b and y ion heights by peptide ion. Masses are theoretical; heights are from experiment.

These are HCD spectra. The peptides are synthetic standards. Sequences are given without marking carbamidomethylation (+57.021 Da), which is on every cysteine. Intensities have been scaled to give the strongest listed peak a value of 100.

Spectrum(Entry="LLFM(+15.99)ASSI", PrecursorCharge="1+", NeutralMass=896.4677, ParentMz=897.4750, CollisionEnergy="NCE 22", masses=[592.316, 671.307, 679.348, 521.279, 766.380, 524.238, 374.244, 784.391, 227.175, 377.203, 306.166], heights=[100, 86, 83, 60, 59, 44, 16, 8, 3, 2, 1], annotation=["b5", "y6", "b6", "b4", "b7", "y5", "b3", "y7", "b2", "y4", "y3"])

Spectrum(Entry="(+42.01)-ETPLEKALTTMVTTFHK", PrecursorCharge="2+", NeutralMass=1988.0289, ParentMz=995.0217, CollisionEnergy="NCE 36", masses=[284.172, 1249.661, 1065.540, 1178.624, 633.336, 431.240, 964.492, 858.971, 370.161, 811.420, 1377.756, 532.288, 732.404, 147.113, 924.504, 863.444, 483.245, 1506.798, 273.108, 909.495, 612.288, 689.382, 629.323, 740.383], heights=[100, 92, 75, 66, 52, 50, 50, 47, 45, 40, 38, 36, 29, 26, 24, 23, 21, 21, 20, 17, 11, 9, 8, 8], annotation=["y2", "y11", "y9", "y10", "y5", "y3", "y8", "y15++", "b3", "b7", "y12", "y4", "y6", "y1", "b8", "y7", "b4", "y13", "b2", "y16++", "b5", "y12++", "b11++", "b6"])

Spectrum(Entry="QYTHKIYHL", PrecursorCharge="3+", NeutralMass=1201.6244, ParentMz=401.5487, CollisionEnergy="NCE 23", masses=[456.259, 405.735, 537.790, 132.102, 545.308, 337.205, 432.224, 536.272, 269.161, 673.403, 273.158, 530.236, 292.129, 386.211], heights=[100, 71, 71, 56, 53, 50, 44, 35, 32, 32, 6, 6, 3, 3], annotation=["y7++", "y6++", "y8++", "y1", "y4", "y5++", "y3", "b8++", "y2", "y5", "y4++", "b4", "b2", "b6++"])